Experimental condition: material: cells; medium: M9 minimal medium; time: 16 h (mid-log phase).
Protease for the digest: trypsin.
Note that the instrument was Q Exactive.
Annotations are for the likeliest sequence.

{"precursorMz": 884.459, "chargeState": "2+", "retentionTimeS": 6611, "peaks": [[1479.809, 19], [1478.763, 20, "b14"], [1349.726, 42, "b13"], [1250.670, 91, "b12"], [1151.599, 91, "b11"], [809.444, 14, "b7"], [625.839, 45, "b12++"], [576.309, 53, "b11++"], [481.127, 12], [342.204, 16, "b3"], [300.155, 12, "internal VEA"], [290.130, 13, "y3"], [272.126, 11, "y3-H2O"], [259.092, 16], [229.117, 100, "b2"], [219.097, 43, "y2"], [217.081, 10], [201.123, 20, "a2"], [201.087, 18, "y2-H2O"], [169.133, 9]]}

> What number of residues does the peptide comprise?
17 residues long.

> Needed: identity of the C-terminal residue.
E, glutamate.

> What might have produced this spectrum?
1) VELVDRPVGGEVVEAAE (99%)

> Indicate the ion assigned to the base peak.
The annotation at m/z 229.117 is b2, which stands for the first 2 residues (VE), charge 1+.